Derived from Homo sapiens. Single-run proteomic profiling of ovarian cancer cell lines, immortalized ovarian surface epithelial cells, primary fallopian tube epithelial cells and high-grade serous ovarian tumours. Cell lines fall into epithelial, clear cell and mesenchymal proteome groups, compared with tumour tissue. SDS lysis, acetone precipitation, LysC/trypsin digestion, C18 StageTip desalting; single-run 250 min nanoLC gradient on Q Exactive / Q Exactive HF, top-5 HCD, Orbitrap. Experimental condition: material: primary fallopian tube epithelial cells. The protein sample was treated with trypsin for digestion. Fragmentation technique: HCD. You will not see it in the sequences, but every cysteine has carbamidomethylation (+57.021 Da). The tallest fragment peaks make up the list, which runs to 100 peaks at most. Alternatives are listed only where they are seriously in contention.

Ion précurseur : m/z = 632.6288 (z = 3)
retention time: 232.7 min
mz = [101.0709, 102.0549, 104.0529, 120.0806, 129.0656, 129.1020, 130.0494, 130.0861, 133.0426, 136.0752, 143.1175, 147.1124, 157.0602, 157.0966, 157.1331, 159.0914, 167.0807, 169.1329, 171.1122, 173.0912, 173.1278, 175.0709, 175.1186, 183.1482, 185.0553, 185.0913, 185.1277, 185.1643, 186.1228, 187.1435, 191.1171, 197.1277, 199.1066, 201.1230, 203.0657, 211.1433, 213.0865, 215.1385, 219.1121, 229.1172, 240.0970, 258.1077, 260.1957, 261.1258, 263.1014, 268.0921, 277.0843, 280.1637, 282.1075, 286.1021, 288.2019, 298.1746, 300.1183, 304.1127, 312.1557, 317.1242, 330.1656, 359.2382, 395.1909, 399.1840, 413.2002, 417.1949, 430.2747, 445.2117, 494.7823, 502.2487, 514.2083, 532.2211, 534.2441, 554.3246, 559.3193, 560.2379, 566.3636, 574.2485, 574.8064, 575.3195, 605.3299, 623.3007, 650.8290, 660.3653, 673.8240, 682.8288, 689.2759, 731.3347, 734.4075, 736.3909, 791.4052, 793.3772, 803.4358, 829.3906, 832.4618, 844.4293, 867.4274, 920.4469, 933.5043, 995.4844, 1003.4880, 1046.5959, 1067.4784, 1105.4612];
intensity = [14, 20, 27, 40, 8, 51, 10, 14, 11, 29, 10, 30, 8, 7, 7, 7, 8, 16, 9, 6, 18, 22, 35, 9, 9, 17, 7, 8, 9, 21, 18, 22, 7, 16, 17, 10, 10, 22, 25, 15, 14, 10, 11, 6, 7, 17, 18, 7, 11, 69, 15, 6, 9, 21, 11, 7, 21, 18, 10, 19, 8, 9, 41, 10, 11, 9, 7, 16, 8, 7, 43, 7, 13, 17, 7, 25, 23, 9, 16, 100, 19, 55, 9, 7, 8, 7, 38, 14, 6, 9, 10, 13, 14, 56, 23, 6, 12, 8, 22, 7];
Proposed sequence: DSTLDPSLM(+15.99)EMTEAALR
Confidence: 99%
Mods: oxidation on M9 | From protein: Alkaline phosphatase, placental type (ALPP, P05187) | Position in protein: 303-319 | Organism: Homo sapiens | Stretches of unproven order: D1-S2, P6-L8
Fragment assignments: 175.1186: y1 | 288.2019: y2 | 359.2382: y3 | 430.2747: y4 | 559.3193: y5 | 280.1637: y5++ | 660.3653: y6 | 791.4052: y7 | 920.4469: y8 | 1067.4784: y9 | 534.2441: y9++ | 682.8288: y12++ | 203.0657: b2 | 304.1127: b3 | 417.1949: b4 | 532.2211: b5 | 829.3906: b8 | 1105.4612: b10 | 1003.4880: y9-CH4SO | 502.2487: y9-CH4SO++ | 650.8290: y12-CH4SO++ | 673.8240: y12-H2O++ | 731.3347: y13-H2O++ | 185.0553: b2-H2O | 286.1021: b3-H2O | 399.1840: b4-H2O | 514.2083: b5-H2O | 175.0709: a2 | 157.0966: PS-CO internal | 157.1331: AL-CO internal | 167.0807: PS-H2O internal | 173.1278: SL-CO internal | 185.0913: PS internal | 185.1277: AL internal | 187.1435: TL-CO internal | 197.1277: TL-H2O internal | 201.1230: SL internal | 213.0865: DP internal | 215.1385: TL internal | 229.1172: LD internal | 261.1258: LM(+15.99) internal | 277.0843: M(+15.99)E internal | 282.1075: DPS-H2O internal | 298.1746: PSL internal | 300.1183: DPS internal | 312.1557: TLD-H2O internal | 330.1656: TLD internal | 413.2002: LDPS internal | 445.2117: PSLM(+15.99) internal | 574.2485: PSLM(+15.99)E internal | 102.0549: Imm-E | 104.0529: Imm-M